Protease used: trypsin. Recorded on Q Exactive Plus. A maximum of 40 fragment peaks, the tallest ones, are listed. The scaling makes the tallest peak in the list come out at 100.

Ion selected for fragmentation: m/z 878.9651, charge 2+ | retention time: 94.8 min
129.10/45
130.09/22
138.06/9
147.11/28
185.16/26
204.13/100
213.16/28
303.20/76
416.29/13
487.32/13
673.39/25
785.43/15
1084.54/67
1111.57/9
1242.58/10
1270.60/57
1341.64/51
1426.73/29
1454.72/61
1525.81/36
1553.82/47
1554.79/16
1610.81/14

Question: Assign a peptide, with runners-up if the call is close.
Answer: {"VLMEGVRPSN[Deamidated]ADALVGK": "very high"}

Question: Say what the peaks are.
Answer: 129.10 y1-H2O, 130.09 y1-NH3, 147.11 y1, 185.16 a2, 204.13 y2, 213.16 b2, 303.20 y3, 416.29 y4, 487.32 y5, 673.39 y7, 785.43 b7, 1084.54 b10, 1111.57 y11-NH3, 1270.60 b12, 1341.64 b13, 1426.73 a14, 1454.72 b14, 1610.81 b16